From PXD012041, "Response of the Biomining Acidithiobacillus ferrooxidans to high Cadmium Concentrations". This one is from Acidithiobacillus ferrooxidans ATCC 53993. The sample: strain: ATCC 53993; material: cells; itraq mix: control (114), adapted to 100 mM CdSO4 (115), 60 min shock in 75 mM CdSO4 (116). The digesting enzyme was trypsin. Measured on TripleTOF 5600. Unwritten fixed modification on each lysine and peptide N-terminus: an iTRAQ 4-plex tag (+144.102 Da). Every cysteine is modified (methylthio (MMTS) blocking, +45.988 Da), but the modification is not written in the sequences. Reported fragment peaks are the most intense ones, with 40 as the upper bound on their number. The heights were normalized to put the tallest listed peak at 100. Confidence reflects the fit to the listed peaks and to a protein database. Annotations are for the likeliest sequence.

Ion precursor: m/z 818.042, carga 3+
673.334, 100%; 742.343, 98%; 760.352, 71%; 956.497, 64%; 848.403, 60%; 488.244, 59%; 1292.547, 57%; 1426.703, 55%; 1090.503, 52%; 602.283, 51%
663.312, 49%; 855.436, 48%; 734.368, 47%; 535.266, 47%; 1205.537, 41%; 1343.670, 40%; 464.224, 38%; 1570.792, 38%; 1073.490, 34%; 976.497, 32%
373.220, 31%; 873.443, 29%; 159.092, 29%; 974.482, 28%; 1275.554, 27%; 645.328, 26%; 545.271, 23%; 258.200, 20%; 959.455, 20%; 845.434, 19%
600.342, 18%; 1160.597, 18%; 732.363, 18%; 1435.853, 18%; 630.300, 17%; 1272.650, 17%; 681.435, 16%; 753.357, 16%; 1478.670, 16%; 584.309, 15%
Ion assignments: 464.224: y4; 535.266: y5; 663.312: y6; 734.368: y7; 848.403: y8; 1090.503: y10; 1205.537: y11; 1292.547: y12; 1478.670: y13; 373.220: b2; 488.244: b3; 545.271: b4; 602.283: b5; 673.334: b6; 760.352: b7; 873.443: b8; 974.482: b9; 959.455: y9-NH3; 1073.490: y10-NH3; 1275.554: y12-NH3; 742.343: b7-H2O; 855.436: b8-H2O; 956.497: b9-H2O; 645.328: a6; 732.363: a7; 159.092: imm W
Likeliest peptide: IDDGGASLTWSDNQNAQAGTMR
Posterior probability: 99%
PTMs: only the fixed ones; Molecular formula: C97[13C]3H158N31[15N]O38S; Monoisotopic mass: 2451.1206 Da; Backbone bonds with an ion: 16 of 21; Protein's organism: Acidithiobacillus ferrooxidans